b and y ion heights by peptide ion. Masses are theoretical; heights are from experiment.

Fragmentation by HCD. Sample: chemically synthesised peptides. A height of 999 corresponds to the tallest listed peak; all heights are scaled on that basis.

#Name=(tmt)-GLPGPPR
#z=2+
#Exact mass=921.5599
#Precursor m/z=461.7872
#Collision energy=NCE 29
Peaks
	175.119 140 = y1
	272.172 30 = y2
	287.192 140 = b1
	369.224 60 = y3
	400.276 569 = b2
	426.246 20 = y4
	523.299 490 = y5
	554.350 999 = b4
	636.383 50 = y6
	651.403 80 = b5

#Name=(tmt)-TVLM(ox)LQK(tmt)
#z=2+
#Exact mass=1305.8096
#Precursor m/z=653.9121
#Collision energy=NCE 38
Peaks
	331.218 959 = b1
	376.276 659 = y1
	430.286 999 = b2
	504.334 500 = y2
	543.370 769 = b3
	617.418 519 = y3
	690.406 110 = b4
	764.454 80 = y4
	803.490 50 = b5
	877.538 70 = y5
	931.548 50 = b6
	976.606 40 = y6

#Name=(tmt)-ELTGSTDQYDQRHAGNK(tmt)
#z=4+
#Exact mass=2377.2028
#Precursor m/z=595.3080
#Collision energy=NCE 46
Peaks
	359.213 999 = b1
	376.276 160 = y1
	378.222 100 = y5++
	456.272 50 = y6++
	472.297 539 = b2
	490.319 90 = y2
	520.302 400 = y7++
	547.340 290 = y3
	573.345 290 = b3
	577.815 80 = y8++
	618.377 190 = y4
	630.366 360 = b4
	659.347 60 = y9++
	717.398 130 = b5
	723.376 30 = y10++
	755.436 100 = y5
	780.889 20 = y11++
	818.446 20 = b6
	933.473 60 = b7

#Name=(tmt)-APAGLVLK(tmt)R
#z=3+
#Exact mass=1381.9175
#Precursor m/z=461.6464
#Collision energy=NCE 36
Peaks
	175.119 360 = y1
	266.692 20 = y2++
	301.207 370 = b1
	323.234 40 = y3++
	372.768 30 = y4++
	398.260 10 = b2
	429.310 20 = y5++
	457.821 30 = y6++
	469.297 50 = b3
	493.340 40 = y7++
	526.319 430 = b4
	532.377 20 = y2
	541.866 999 = y8++
	604.910 250 = b8++
	639.403 430 = b5
	645.461 40 = y3
	738.471 150 = b6
	744.529 40 = y4
	851.555 40 = b7
	857.613 10 = y5
	914.635 40 = y6
	985.672 40 = y7
	1082.725 40 = y8

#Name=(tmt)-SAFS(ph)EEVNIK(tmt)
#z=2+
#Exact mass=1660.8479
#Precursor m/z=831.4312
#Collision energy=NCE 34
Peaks
	317.202 460 = b1
	376.276 999 = y1
	388.239 480 = b2
	489.360 290 = y2
	535.308 260 = b3
	603.403 370 = y3
	702.471 240 = y4
	960.556 100 = y6

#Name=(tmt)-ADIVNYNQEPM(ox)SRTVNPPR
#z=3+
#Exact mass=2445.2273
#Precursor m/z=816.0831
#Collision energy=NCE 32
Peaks
	369.224 333 = y3
	416.234 999 = b2
	585.806 999 = y10++
	628.387 333 = b4
	742.430 333 = b5
	1039.512 333 = b16++
	1276.637 333 = b9

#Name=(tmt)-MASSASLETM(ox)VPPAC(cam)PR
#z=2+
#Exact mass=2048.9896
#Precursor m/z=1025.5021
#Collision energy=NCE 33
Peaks
	175.119 120 = y1
	272.172 140 = y2
	361.211 380 = b1
	432.202 30 = y3
	432.248 230 = b2
	519.280 210 = b3
	600.292 80 = y5
	606.312 160 = b4
	677.349 200 = b5
	697.345 999 = y6
	764.381 170 = b6
	796.413 120 = y7
	877.465 180 = b7
	1006.508 280 = b8
	1044.496 90 = y9
	1107.555 110 = b9
	1254.591 100 = b10
	1353.659 160 = b11
	1373.655 60 = y12

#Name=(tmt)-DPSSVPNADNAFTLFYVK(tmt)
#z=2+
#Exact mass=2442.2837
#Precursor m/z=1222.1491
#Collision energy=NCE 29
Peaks
	345.197 579 = b1
	376.276 340 = y1
	442.250 20 = b2
	475.344 180 = y2
	529.282 70 = b3
	616.314 300 = b4
	638.407 240 = y3
	715.382 999 = b5
	785.476 230 = y4
	812.435 20 = b6
	864.962 100 = y13++
	898.560 110 = y5
	914.496 10 = y14++
	926.478 70 = b7
	997.515 60 = b8
	999.608 150 = y6
	1050.054 220 = y17++
	1112.542 280 = b9
	1146.676 100 = y7
	1217.713 60 = y8
	1226.585 60 = b10
	1297.622 90 = b11
	1331.756 280 = y9
	1444.691 80 = b12
	1446.783 80 = y10
	1517.820 60 = y11
	1545.738 50 = b13
	1631.863 30 = y12
	1658.822 60 = b14
	1728.916 809 = y13
	1805.891 80 = b15
	1827.984 50 = y14
	1915.016 20 = y15
	1968.954 50 = b16

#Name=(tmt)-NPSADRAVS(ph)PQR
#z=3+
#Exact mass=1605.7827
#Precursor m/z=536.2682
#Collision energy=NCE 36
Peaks
	175.119 999 = y1
	344.213 480 = b1
	400.230 729 = y3
	435.735 330 = b6++
	471.254 130 = b7++
	520.788 170 = b8++
	528.298 110 = b3
	599.335 100 = b4
	714.362 280 = b5